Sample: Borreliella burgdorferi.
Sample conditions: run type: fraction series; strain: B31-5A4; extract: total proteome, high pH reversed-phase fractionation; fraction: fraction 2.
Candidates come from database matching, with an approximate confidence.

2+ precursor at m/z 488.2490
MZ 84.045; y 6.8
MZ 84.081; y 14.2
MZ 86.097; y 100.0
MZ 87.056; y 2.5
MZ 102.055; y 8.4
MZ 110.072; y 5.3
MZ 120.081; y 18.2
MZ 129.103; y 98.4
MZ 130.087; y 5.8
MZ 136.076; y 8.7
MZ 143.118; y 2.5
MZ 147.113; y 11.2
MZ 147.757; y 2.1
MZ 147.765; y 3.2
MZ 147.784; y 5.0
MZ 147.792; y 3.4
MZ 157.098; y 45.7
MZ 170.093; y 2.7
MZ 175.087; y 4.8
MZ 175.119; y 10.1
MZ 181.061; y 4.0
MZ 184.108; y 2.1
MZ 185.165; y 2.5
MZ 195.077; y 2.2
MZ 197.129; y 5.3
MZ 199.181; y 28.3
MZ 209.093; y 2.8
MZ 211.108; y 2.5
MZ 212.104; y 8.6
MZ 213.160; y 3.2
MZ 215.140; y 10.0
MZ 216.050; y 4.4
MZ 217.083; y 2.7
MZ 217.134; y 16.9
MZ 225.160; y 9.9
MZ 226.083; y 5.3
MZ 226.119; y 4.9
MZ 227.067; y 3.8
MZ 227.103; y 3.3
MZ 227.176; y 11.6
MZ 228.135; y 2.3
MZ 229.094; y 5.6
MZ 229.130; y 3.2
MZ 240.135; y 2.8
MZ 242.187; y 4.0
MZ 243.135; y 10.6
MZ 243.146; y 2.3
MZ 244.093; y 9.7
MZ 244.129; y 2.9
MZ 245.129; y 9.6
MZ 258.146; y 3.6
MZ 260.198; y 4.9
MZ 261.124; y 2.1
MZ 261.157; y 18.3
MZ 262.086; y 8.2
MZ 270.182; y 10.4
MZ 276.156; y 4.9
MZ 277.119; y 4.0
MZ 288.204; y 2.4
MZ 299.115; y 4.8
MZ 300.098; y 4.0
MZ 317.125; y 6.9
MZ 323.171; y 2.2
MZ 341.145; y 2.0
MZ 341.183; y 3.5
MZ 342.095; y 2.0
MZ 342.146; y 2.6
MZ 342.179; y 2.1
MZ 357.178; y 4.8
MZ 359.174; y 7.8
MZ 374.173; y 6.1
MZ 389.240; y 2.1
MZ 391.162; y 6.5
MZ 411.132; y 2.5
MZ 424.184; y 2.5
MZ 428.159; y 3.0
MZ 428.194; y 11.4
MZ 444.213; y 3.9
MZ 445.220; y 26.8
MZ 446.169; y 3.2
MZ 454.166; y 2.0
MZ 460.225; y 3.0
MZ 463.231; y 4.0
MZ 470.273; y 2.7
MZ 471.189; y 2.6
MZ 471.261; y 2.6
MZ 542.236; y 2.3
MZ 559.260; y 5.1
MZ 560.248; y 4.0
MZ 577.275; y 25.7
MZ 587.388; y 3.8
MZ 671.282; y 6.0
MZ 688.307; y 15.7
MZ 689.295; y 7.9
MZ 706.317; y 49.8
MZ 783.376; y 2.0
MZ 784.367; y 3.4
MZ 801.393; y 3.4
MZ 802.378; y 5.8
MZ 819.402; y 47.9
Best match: unidentified